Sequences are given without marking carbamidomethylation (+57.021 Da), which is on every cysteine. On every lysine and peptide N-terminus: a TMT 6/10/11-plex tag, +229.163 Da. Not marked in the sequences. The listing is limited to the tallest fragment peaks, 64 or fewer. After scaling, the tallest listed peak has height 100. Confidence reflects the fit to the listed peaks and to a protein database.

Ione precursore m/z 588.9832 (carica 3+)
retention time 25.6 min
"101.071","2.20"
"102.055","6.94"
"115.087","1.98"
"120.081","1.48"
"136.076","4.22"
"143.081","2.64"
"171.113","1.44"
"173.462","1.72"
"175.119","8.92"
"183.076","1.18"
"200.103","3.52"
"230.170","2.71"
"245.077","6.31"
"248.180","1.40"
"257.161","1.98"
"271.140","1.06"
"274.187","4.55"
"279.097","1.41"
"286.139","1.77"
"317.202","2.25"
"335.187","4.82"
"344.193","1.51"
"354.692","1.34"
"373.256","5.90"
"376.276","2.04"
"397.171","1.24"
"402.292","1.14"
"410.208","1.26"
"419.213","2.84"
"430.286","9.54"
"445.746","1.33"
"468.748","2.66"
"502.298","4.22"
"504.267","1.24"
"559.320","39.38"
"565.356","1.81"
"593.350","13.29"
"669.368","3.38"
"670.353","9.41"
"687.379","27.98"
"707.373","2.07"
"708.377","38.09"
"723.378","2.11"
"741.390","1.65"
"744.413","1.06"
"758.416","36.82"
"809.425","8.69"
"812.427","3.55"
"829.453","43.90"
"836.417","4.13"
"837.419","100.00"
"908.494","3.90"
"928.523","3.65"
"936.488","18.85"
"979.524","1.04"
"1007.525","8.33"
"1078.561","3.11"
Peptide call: SLYDEVAAQGEVVR (0.99)
Modifications: only the fixed ones | Molecular formula: C74[13C]4H126N19[15N]O26 | Calculated monoisotopic mass: 1763.9257 Da | Share of listed intensity explained: 94% | Bonds covered: 13 of 13 | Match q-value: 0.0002 | Protein match: Bifunctional glutamate/proline--tRNA ligase (EPRS1, P07814) | Organism: Homo sapiens | Precursor neutral mass: 1763.928 Da | Order taken from the database: none
Annotation: 837.419 (b5), 829.453 (y8), 559.320 (y5), 708.377 (b4), 758.416 (y7), 687.379 (y6), 936.488 (b6), 593.350 (b3), 430.286 (b2), 670.353 (y6-NH3), 175.119 (y1), 809.425 (a5), 1007.525 (b7), 102.055 (Imm-E), 245.077 (internal-DE), 373.256 (y3), 335.187 (y6-H2O++), 274.187 (y2), 136.076 (Imm-Y), 502.298 (y4), 908.494 (a6), 928.523 (y9), 812.427 (y8-NH3), 200.103 (internal-AQ), 669.368 (y6-H2O), 1078.561 (b8), 230.170 (tag ion), 143.081 (internal-AA), 317.202 (b1), 101.071 (Imm-Q), 257.161 (y2-NH3), 115.087 (internal-AA-CO), 565.356 (a3), 286.139 (internal-GEV), 741.390 (y7-NH3), 344.193 (y6++), 171.113 (internal-VA), 279.097 (internal-YD), 402.292 (a2), 271.140 (internal-AAQ), 979.524 (a7)

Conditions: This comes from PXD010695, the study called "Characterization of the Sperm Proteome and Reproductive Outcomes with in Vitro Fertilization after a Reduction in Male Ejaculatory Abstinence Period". The sample originates from Homo sapiens. For digestion, trypsin was used. Which instrument and fragmentation? Orbitrap Fusion and HCD.